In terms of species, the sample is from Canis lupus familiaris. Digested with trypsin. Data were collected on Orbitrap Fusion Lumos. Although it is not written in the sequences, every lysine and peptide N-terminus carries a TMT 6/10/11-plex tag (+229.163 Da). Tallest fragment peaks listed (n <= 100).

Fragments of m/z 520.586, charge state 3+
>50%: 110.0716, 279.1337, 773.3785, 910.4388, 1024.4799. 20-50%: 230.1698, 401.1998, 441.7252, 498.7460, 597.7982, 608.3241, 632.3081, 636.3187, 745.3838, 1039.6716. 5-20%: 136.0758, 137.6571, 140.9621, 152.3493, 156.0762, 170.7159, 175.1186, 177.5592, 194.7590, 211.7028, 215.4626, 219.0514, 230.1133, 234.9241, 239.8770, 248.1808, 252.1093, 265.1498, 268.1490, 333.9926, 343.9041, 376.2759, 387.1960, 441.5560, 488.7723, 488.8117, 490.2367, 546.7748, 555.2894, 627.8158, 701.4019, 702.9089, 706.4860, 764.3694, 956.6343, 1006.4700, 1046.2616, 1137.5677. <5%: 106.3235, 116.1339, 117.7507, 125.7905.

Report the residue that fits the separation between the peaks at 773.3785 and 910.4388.
A residue mass of 137.0589, that of histidine (H), matches the observed gap of 137.0603.

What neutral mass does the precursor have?
Taking the proton mass 1.00728 off the m/z and then multiplying by 3 gives 1558.736 Da.

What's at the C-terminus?
Tyrosine, written Y.

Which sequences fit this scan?
  ENYHHNIGSPY (0.99)

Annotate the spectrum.
Imm-H (110.07); Imm-Y (136.08); whole tag (230.17); internal HN (252.11); y2 (279.13); b4^2+ (387.20); b8^2+ (597.80); a3 (608.32); y6-18 (632.31); b3 (636.32); a4 (745.38); b4 (773.38); b5 (910.44); b6-18 (1006.47); b6 (1024.48); b7 (1137.57)

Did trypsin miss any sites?
None present.

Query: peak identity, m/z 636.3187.
At m/z 636.3187: b3, corresponding to the first 3 residues (ENY), charge 1+.

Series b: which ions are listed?
b3, b4, b5, b6, b7 and b8.

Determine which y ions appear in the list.
y2.